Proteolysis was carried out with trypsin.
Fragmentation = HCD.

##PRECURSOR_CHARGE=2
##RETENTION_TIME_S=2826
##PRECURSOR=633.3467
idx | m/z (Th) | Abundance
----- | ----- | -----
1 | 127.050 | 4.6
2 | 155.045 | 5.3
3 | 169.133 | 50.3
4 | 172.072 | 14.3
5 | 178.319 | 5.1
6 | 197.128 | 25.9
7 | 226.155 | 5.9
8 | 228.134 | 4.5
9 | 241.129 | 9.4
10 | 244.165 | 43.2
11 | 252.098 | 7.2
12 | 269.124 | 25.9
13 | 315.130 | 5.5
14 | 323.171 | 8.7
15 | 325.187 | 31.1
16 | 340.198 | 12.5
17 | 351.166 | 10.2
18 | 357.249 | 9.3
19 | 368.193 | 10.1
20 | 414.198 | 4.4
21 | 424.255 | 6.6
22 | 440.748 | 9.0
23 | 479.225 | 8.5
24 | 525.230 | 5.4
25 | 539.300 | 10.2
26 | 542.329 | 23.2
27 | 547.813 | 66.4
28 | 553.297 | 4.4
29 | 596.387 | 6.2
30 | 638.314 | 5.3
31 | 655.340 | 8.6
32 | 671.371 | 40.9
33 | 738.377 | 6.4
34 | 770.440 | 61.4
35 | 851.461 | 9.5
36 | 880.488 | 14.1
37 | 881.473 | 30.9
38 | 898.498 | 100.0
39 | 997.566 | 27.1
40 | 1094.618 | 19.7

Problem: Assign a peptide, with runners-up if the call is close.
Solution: GNPVQVEGQLPK (high)

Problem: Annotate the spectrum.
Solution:
y2: 244.165
y3: 357.249
y5: 542.329
y6: 671.371
y7: 770.440
y8: 898.498
y9: 997.566
y10: 1094.618
y10^2+: 547.813
b2: 172.072
b3: 269.124
b4: 368.193
y2-18: 226.155
y8-18: 880.488
y8-17: 881.473
y8-18^2+: 440.748
y10-17^2+: 539.300
b2-17: 155.045
b3-17: 252.098
b4-17: 351.166
b5-17: 479.225
a3: 241.129
a4: 340.198
int PV-28: 169.133
int PV: 197.128
int VQ: 228.134
int EGQ: 315.130
int PVQ: 325.187
int QVEG: 414.198
int PVQV: 424.255
int PVQVE: 553.297